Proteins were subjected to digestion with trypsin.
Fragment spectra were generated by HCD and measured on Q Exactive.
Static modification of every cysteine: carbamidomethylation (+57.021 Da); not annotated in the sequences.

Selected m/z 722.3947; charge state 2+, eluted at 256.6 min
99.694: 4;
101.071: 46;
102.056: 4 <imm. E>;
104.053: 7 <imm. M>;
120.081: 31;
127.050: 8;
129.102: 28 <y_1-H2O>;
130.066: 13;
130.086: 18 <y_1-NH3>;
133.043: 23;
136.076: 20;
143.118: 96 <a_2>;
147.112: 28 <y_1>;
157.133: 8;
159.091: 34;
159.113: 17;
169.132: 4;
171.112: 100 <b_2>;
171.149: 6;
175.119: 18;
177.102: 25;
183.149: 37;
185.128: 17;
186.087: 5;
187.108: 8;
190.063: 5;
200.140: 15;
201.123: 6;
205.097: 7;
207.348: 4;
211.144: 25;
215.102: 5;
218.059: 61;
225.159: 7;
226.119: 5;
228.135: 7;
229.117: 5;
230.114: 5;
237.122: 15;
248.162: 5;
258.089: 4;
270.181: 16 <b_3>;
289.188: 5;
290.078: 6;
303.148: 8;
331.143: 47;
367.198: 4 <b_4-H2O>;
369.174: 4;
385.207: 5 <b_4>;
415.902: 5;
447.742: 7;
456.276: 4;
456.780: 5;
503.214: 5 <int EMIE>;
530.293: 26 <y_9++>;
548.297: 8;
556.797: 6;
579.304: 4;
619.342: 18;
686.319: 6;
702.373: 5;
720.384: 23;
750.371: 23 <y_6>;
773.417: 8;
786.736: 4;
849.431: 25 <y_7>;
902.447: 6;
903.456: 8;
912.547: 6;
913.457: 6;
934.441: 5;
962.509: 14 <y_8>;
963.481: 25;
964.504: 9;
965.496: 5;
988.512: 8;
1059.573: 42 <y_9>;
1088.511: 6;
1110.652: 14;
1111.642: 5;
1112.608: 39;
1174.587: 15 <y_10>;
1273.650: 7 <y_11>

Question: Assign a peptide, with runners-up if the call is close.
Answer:
- AVVDPLVTEMIEK | 0.99

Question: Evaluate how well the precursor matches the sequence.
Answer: The error is +4.0 ppm relative to the theoretical m/z of 722.3918.

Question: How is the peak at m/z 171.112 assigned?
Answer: The m/z 171.112 peak is b_2, meaning the first 2 residues (AV), charge 1+.